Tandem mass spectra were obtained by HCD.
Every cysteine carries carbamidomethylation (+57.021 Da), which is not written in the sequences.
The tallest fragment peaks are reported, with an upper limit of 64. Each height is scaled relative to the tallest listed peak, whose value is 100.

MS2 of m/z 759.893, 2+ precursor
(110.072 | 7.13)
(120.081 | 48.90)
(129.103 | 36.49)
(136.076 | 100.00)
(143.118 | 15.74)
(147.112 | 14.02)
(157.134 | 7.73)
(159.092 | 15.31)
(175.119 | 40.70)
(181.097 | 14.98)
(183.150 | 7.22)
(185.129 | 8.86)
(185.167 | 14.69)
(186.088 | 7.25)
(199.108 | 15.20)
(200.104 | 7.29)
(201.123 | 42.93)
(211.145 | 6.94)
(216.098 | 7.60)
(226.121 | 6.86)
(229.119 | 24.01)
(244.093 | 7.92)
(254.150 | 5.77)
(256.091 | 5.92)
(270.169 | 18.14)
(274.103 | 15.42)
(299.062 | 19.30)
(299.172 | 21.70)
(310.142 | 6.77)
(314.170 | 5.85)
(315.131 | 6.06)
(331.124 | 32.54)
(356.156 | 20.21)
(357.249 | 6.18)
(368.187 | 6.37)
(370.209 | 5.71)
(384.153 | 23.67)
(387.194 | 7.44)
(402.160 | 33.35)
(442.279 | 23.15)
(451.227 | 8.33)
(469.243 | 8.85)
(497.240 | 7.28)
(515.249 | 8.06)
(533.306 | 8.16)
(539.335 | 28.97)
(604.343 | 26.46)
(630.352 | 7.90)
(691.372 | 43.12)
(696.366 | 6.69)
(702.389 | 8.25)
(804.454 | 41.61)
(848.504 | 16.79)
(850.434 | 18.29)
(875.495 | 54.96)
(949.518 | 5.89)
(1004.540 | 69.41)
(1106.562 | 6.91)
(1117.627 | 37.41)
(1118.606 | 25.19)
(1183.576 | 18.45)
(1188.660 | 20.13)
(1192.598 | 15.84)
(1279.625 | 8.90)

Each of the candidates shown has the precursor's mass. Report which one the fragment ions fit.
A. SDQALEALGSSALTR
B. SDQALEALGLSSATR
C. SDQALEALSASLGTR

Answer: C
Match counts for b and y ions: 10 for A, 10 for B and 12 for C.

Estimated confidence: 99%
Interpreted peaks: 175.119 y1, 314.170 internal ALE, 315.131 internal DQA, 331.124 b3, 384.153 b4-H2O, 402.160 b4, 497.240 b5-H2O, 515.249 b5, 533.306 y5, 604.343 y6, 691.372 y7, 804.454 y8, 875.495 y9, 1004.540 y10, 1117.627 y11, 1188.660 y12